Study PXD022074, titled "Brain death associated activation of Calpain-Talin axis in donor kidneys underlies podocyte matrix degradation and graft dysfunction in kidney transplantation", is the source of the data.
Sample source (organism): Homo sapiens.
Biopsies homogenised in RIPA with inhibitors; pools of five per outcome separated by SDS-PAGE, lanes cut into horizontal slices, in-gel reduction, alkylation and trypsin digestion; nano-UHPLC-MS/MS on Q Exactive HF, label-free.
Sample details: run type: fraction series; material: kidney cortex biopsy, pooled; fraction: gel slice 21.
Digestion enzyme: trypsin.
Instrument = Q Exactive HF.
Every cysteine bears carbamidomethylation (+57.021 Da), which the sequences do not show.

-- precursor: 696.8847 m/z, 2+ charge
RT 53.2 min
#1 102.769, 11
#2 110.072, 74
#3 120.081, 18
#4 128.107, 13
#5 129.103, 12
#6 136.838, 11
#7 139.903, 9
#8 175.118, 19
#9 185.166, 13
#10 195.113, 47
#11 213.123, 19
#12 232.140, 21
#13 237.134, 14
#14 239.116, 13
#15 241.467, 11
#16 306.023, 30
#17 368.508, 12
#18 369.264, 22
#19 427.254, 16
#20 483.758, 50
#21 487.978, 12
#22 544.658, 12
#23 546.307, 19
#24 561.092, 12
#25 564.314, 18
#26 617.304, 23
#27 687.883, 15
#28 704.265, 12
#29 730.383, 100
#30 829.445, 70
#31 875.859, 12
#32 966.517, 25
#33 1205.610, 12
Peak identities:
  175.118 y1
  232.140 y2
  617.304 y6
  730.383 y7
  829.445 y8
  966.517 y9
  483.758 y9++
  213.123 b2
  427.254 b4
  564.314 b5
  195.113 b2-H2O
  546.307 b5-H2O
  128.107 a1
  687.883 parent-H2O++
  237.134 int. HV
  110.072 immonium H
Best candidate: [+42.0106]-LGITHVLNAAEGR - highly likely
Modified residues: acetylation on the N-terminus; Chemical formula: C60H101N19O19; Precursor mass error: +2.0 ppm; Share of listed intensity explained: 70%; Taxon: Homo sapiens; Precursor neutral mass: 1391.755 Da